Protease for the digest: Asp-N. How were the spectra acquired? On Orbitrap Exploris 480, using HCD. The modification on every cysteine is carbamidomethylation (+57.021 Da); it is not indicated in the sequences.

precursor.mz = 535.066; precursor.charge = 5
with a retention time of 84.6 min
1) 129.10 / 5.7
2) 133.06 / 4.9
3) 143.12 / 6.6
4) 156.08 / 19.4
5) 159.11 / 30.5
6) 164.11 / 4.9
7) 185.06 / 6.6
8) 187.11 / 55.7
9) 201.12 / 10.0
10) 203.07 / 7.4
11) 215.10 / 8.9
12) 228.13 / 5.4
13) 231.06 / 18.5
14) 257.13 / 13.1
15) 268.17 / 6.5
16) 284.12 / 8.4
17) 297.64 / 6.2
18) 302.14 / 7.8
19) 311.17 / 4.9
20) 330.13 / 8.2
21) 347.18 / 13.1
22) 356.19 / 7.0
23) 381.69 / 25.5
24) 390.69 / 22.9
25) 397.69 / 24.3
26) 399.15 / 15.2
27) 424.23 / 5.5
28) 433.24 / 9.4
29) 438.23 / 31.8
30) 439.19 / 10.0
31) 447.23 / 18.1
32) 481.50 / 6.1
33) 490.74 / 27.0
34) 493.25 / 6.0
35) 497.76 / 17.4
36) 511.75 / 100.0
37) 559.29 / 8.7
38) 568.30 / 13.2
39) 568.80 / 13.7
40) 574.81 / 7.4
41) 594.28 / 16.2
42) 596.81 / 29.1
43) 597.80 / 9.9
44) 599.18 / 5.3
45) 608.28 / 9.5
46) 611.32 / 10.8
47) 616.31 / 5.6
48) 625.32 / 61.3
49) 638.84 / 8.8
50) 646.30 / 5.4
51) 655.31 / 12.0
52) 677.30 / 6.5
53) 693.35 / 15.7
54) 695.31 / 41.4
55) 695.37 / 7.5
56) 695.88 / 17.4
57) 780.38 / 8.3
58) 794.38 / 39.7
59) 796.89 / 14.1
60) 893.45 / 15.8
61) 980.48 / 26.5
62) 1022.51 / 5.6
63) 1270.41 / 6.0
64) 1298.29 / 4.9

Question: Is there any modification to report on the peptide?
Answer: None to report.

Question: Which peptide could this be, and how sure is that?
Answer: DARGGHVSLELGGLDDVSVVSDHVTH
Confidence in the match: 99%

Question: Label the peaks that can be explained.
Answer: 511.75 b10^2+, 625.32 b13^2+, 187.11 internal-VS, 695.31 y6, 794.38 y7, 438.23 b9-H2O^2+, 159.11 internal-VS-CO, 596.81 b12^2+, 490.74 y9^2+, 980.48 y9, 381.69 b8-H2O^2+, 397.69 y7^2+, 390.69 b8^2+, 156.08 y1, 231.06 internal-DD, 447.23 b9^2+, 594.28 b6, 893.45 b9, 693.35 b7, 796.89 b16^2+, 568.80 b11^2+ iso1, 568.30 b11^2+, 347.18 b7^2+, 257.13 y2, 655.31 y12^2+, 439.19 internal-VSDH, 201.12 internal-SL, 597.80 y11^2+, 608.28 y5, 215.10 internal-DV, 559.29 b11-H2O^2+, 284.12 internal-DVS-H2O, 780.38 b8, 330.13 internal-DDV, 302.14 internal-DVS, 203.07 internal-SD, 356.19 y3, 185.06 internal-SD-H2O, 677.30 y6-H2O, 297.64 b6^2+, 493.25 y4, 616.31 b13-H2O^2+, 1022.51 b10, 228.13 internal-LGG, 646.30 y12-H2O^2+